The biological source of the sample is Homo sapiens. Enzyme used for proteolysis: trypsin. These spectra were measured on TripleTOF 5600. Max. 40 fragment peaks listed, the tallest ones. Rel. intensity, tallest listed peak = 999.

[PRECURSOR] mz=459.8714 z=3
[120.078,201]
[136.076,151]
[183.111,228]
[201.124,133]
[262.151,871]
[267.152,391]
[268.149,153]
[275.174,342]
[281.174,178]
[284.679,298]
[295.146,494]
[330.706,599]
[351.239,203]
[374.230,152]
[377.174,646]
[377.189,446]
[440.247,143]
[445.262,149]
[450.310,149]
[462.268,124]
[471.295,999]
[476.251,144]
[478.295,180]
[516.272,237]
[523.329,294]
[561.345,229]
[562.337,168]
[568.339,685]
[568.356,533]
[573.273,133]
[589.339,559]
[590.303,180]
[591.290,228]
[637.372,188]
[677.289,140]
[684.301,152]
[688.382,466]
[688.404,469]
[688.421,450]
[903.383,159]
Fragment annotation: 262.151 -> y2+ +SR | 377.174 -> y3+ +D | 476.251 -> y4+ +V | 295.146 -> b2+ +FF | 573.273 -> y5-NH3+ | 903.383 -> y8-NH3+ | 267.152 -> a2+ | 136.076 -> immonium Y
Possible sequences:
  FFYSDQNVDSR	0.90
Monoisotopic mass: 1376.5997 Da | Matched intensity: 24% | Bond coverage: 4 of 10 | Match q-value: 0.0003 | Observed mass: 1376.592 Da